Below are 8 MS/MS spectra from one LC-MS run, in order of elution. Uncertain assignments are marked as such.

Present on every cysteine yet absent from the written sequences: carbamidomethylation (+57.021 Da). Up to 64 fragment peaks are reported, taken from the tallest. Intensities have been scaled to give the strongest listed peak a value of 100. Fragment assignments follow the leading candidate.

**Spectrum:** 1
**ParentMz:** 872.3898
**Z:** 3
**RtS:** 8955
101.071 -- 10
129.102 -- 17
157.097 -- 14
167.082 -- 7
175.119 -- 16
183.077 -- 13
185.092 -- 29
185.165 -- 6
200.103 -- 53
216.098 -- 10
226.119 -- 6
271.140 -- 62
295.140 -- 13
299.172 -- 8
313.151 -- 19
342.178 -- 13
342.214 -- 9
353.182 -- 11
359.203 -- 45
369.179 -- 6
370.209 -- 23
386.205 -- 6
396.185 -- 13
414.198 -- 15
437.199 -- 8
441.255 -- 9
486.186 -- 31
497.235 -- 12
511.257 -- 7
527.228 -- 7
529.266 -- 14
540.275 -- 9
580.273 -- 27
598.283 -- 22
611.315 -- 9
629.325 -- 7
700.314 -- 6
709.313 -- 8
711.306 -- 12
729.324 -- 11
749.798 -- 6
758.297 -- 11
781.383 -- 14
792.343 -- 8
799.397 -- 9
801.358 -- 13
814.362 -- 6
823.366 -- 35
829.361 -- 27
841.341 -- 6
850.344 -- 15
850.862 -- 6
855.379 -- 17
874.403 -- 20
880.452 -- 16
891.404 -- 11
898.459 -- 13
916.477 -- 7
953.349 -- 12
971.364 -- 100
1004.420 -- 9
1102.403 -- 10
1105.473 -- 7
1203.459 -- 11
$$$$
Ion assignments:
- 175.119: y1
- 359.203: y3
- 971.364: y8
- 486.186: y8^2
- 1102.403: y9
- 1203.459: y10
- 758.297: y13^2
- 850.344: y15^2
- 200.103: b2
- 271.140: b3
- 370.209: b4
- 629.325: b7
- 916.477: b10
- 342.178: y3-17
- 953.349: y8-18
- 437.199: y8-98^2
- 1004.420: y9-98
- 1105.473: y10-98
- 709.313: y13-98^2
- 801.358: y15-98^2
- 841.341: y15-18^2
- 183.077: b2-17
- 353.182: b4-17
- 611.315: b7-18
- 799.397: b9-18
- 898.459: b10-18
- 342.214: a4
- 157.097: internal PS-28
- 167.082: internal PS-18
- 185.092: internal PS
- 216.098: internal SQ
- 295.140: internal PSQ-18
- 299.172: internal QAV
- 313.151: internal PSQ
- 369.179: internal PSPS
- 414.198: internal PSQT
- 497.235: internal PSPSQ
- 598.283: internal PSPSQT
- 101.071: immonium Q
Best match: AQAVASTSTVPSPSQTMPSCTS[Phospho]PSR - probable; alternatively AQAVASTSTVPSPSQTMPSCT[Phospho]SPSR - unlikely

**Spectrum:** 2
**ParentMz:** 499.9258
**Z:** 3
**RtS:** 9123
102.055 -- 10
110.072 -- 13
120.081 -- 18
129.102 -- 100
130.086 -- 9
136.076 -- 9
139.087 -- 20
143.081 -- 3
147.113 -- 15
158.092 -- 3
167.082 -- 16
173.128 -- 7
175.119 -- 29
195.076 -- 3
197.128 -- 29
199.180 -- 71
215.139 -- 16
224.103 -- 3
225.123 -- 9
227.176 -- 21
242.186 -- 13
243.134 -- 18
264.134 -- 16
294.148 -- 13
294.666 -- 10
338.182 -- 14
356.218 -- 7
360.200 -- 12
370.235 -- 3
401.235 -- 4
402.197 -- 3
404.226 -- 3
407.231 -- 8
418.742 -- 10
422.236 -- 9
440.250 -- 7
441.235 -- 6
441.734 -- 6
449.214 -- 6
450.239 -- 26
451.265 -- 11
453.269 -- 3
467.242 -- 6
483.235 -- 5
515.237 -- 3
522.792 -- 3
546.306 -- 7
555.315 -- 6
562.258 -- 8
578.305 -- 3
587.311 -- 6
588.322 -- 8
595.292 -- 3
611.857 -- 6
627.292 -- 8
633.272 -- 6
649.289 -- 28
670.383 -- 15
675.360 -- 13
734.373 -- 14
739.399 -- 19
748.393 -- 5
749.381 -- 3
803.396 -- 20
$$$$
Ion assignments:
- 147.113: y1
- 294.148: y2
- 407.231: y3
- 734.373: y6
- 515.237: y8^2
- 227.176: b2
- 356.218: b3
- 129.102: y1-18
- 130.086: y1-17
- 803.396: y7-98
- 402.197: y7-98^2
- 483.235: y8-64^2
- 522.792: y9-98^2
- 587.311: y10-98^2
- 627.292: y10-18^2
- 199.180: a2
- 749.381: prec^2
- 441.235: internal PTEL
- 102.055: immonium E
Best match: LLELKS[Phospho]PTELM[Oxidation]K - confident

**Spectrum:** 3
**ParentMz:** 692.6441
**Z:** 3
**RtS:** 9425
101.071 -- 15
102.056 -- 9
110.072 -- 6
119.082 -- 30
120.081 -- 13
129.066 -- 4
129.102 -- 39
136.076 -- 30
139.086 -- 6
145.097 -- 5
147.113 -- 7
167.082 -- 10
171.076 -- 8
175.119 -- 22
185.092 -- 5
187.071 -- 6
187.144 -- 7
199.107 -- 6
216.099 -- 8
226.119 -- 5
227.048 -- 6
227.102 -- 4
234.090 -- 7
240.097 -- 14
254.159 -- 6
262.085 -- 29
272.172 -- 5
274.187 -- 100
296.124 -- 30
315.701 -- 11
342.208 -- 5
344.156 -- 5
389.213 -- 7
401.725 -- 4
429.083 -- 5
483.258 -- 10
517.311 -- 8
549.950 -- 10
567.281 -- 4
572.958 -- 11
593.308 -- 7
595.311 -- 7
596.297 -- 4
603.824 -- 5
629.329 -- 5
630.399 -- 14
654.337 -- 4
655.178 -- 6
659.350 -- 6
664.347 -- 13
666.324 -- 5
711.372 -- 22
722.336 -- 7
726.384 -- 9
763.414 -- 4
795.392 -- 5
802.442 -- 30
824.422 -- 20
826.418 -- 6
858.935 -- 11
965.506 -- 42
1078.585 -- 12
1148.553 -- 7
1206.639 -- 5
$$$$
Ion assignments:
- 175.119: y1
- 274.187: y2
- 389.213: y3
- 517.311: y4
- 630.399: y5
- 315.701: y5^2
- 802.442: y7
- 401.725: y7^2
- 965.506: y8
- 483.258: y8^2
- 1078.585: y9
- 1206.639: y10
- 603.824: y10^2
- 711.372: y12^2
- 824.422: y14^2
- 549.950: y14^3
- 262.085: b2
- 429.083: b3
- 655.178: b5
- 595.311: y10-17^2
- 659.350: y11-17^2
- 858.935: y15-98^2
- 234.090: a2
- 199.107: internal PE-28
- 216.099: internal SQ
- 227.102: internal PE
- 344.156: internal SQQ
- 101.071: immonium Q
- 102.056: immonium E
- 136.076: immonium Y
Best match: TCS[Phospho]PESQQIYGDIKDVR - confident

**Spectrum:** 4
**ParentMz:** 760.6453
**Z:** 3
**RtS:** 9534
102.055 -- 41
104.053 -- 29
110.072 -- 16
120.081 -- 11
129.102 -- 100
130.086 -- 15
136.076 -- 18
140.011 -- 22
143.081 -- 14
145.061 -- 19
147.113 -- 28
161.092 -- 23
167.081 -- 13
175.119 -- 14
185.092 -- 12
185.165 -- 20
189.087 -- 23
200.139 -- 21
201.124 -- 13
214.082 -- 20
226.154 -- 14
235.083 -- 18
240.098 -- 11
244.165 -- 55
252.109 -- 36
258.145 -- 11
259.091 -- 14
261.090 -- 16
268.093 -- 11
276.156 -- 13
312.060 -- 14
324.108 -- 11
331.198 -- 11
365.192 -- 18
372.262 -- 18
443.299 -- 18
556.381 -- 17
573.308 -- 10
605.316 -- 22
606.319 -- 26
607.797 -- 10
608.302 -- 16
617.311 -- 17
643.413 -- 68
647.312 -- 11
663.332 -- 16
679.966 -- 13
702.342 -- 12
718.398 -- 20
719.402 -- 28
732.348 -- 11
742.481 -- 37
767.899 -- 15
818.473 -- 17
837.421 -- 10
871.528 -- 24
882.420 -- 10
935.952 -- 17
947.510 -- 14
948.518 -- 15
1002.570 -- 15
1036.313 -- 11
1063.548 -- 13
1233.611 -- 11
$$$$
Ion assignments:
- 147.113: y1
- 244.165: y2
- 372.262: y3
- 443.299: y4
- 556.381: y5
- 643.413: y6
- 742.481: y7
- 871.528: y8
- 1002.570: y9
- 145.061: b2
- 312.060: b3
- 129.102: y1-18
- 130.086: y1-17
- 226.154: y2-18
- 935.952: y18-98^2
- 214.082: b3-98
- 102.055: immonium E
- 104.053: immonium M
Best match: SGS[Phospho]PSDNS[Phospho]GAEEMEVSLAKPK - possible; alternatively SGS[Phospho]PS[Phospho]DNSGAEEMEVSLAKPK - possible

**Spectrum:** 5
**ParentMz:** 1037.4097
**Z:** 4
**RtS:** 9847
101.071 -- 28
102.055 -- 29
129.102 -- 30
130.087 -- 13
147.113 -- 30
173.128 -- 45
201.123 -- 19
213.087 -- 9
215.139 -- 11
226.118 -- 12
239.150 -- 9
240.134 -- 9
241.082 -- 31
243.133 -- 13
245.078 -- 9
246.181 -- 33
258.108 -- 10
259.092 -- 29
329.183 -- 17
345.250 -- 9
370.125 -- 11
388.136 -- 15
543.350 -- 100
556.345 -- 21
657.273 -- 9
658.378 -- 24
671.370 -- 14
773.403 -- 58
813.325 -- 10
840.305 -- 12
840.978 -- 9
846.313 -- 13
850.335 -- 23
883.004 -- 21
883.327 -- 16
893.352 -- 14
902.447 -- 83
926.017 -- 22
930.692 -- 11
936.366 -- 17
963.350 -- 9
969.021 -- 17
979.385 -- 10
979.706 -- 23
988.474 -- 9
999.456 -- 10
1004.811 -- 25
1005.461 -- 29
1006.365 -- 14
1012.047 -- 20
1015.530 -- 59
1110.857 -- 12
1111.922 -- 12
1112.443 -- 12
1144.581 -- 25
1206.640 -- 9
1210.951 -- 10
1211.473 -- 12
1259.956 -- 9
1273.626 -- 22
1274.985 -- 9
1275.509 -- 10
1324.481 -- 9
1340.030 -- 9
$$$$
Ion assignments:
- 147.113: y1
- 246.181: y2
- 345.250: y3
- 173.128: y3^2
- 543.350: y5
- 658.378: y6
- 773.403: y7
- 902.447: y8
- 1015.530: y9
- 1144.581: y10
- 1273.626: y11
- 979.385: y24^3
- 201.123: b2
- 329.183: b3
- 556.345: b5
- 671.370: b6
- 1211.473: b10
- 129.102: y1-18
- 130.087: y1-17
- 215.139: y4-17^2
- 1259.956: b21-98^2
- 213.087: internal DP
- 241.082: internal EE-18
- 243.133: internal EL
- 245.078: internal DE
- 258.108: internal EQ
- 259.092: internal EE
- 370.125: internal EEE-18
- 388.136: internal EEE
- 101.071: immonium Q
- 102.055: immonium E
Best match: SLQKVDEEDS[Phospho]DEES[Phospho]HHDEMSEQEEELEDDPTVVK - possible; alternatively SLQKVDEEDS[Phospho]DEESHHDEMS[Phospho]EQEEELEDDPTVVK - unlikely; alternatively SLQKVDEEDSDEES[Phospho]HHDEMS[Phospho]EQEEELEDDPTVVK - unlikely

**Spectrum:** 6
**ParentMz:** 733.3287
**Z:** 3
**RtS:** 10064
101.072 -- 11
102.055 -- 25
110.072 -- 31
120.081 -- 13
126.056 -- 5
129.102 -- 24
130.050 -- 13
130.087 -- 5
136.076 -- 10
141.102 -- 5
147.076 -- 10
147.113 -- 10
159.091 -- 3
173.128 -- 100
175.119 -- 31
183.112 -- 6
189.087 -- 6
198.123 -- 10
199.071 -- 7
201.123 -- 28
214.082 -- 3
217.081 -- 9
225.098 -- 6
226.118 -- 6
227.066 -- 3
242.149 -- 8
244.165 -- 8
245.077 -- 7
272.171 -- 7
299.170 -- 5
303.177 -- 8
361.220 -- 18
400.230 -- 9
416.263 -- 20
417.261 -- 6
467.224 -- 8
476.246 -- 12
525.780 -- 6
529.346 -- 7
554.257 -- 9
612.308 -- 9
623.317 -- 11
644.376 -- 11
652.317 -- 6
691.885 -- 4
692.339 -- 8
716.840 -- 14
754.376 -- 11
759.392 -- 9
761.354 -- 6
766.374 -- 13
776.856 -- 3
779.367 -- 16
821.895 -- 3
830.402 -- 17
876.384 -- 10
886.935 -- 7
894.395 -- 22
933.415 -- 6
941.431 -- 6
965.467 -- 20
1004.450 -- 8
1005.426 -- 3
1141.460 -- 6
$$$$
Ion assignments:
- 175.119: y1
- 361.220: y3
- 476.246: y4
- 623.317: y5
- 201.123: b2
- 754.376: b7
- 965.467: b9
- 692.339: y6-98
- 779.367: y7-98
- 894.395: y8-98
- 183.112: b2-18
- 652.317: b12-18^2
- 173.128: a2
- 189.087: internal SE-28
- 199.071: internal SE-18
- 217.081: internal SE
- 225.098: internal HS
- 242.149: internal IQ
- 467.224: internal SEIH
- 101.072: immonium Q
- 102.055: immonium E
- 110.072: immonium H
- 120.081: immonium F
Best match: SLSEIHSPNIQDSS[Phospho]FDSVR - likely; alternatively SLSEIHSPNIQDS[Phospho]SFDSVR - unlikely

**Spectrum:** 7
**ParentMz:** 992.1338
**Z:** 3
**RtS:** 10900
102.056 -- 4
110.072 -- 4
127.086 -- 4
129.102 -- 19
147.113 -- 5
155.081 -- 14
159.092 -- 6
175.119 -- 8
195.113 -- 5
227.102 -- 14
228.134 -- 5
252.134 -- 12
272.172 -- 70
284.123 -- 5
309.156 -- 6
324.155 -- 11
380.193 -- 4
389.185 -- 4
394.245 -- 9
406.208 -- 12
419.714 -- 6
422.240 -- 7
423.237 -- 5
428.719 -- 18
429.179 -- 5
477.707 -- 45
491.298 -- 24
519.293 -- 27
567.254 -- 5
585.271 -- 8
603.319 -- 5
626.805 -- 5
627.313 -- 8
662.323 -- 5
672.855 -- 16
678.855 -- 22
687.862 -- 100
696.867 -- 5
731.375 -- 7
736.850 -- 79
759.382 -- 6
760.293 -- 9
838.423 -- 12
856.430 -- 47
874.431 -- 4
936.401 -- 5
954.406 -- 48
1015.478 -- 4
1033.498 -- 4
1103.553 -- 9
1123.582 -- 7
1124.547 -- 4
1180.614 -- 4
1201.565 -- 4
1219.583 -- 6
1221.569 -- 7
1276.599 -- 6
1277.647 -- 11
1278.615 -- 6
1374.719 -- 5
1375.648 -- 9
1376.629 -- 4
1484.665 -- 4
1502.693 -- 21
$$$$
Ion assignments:
- 175.119: y1
- 272.172: y2
- 429.179: y7^2
- 954.406: y8
- 477.707: y8^2
- 1221.569: y11
- 1375.648: y13
- 736.850: y14^2
- 389.185: b3
- 603.319: b5
- 731.375: b6
- 1033.498: b10
- 1219.583: b11
- 1276.599: b12
- 1502.693: b14
- 662.323: y6-98
- 759.382: y7-98
- 380.193: y7-98^2
- 856.430: y8-98
- 936.401: y8-18
- 428.719: y8-98^2
- 1123.582: y11-98
- 1180.614: y12-98
- 1374.719: y14-98
- 687.862: y14-98^2
- 1015.478: b10-18
- 1201.565: b11-18
- 127.086: internal GP-28
- 155.081: internal GP
- 195.113: internal PP
- 227.102: internal PE
- 252.134: internal PPG
- 284.123: internal GPE
- 309.156: internal PGPG
- 324.155: internal PEP
- 406.208: internal PPGPG
- 422.240: internal PGPGI
- 519.293: internal PPGPGI
- 102.056: immonium E
- 159.092: immonium W
Best match: MKETIQGTGSWGPEPPGPGIPPAYSS[Phospho]PR - probable; alternatively MKETIQGTGSWGPEPPGPGIPPAYS[Phospho]SPR - unlikely

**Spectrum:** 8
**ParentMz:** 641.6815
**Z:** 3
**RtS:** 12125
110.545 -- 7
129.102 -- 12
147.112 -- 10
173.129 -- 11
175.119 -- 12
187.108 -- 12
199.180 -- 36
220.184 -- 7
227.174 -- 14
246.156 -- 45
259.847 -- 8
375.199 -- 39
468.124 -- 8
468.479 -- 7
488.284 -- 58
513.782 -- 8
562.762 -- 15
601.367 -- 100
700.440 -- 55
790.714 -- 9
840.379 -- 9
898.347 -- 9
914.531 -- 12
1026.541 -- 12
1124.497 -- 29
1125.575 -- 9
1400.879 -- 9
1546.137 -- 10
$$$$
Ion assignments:
- 175.119: y1
- 246.156: y2
- 375.199: y3
- 488.284: y4
- 601.367: y5
- 700.440: y6
- 914.531: y8
- 227.174: b2
- 562.762: b10^2
- 1026.541: b10-98
- 513.782: b10-98^2
- 199.180: a2
Best match: LLS[Phospho]TKGDTLDVVLLEAR - possible; alternatively LLSTKGDT[Phospho]LDVVLLEAR - unlikely; alternatively LLST[Phospho]KGDTLDVVLLEAR - unlikely

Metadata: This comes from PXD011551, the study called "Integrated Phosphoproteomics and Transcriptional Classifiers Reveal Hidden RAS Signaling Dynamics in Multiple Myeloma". The origin of the sample is Homo sapiens. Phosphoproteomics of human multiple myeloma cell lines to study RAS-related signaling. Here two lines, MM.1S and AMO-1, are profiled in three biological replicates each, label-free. Experimental condition: health: multiple myeloma; strain: MM.1S; extract: phosphopeptide enrichment (Fe3+-IMAC). Proteins were proteolysed with trypsin. Acquisition: HCD on Q Exactive Plus.